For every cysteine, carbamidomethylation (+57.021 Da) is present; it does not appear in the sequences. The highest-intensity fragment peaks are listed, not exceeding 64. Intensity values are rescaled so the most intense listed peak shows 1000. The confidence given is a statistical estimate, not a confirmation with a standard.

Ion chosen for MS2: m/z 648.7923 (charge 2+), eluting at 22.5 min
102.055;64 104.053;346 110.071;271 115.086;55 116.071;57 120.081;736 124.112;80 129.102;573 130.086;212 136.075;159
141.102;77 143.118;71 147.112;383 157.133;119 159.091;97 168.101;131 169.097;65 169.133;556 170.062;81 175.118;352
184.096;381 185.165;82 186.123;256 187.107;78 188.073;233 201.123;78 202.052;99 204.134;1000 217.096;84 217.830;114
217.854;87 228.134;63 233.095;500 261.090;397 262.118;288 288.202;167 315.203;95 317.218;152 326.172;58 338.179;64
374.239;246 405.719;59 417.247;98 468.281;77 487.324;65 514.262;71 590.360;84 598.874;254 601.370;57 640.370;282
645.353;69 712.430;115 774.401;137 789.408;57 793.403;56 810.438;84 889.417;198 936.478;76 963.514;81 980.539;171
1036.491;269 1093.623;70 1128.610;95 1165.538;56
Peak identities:
y(1) +R	175.118
y(2) +L	288.202
y(3) +E	417.247
y(4) +K[+100.0160]	645.353
y(5) +E	774.401
y(6) +D	889.417
y(7) +F	1036.491
y(8) +E	1165.538
b(2) +ME	261.090
a(2)	233.095
imm(E)	102.055
imm(M)	104.053
imm(F)	120.081
Interpretation: MEFDEK[+100.0160]ELR, firm, 99%
Mods: succinylation on K6
Formula: C55H85N13O21S
Calculated mass: 1295.5704 Da
Measured neutral mass: 1295.570 Da

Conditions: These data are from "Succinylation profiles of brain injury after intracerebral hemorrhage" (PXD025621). organism=Mus musculus. The sample: strain: C57BL/6; material: brain tissue; treatment: sham (saline injection); time: 3 days after surgery; extract: succinyllysine-enriched peptides. The protein sample was treated with trypsin for digestion. The instrument in this experiment was Q Exactive HF; ions were fragmented by HCD.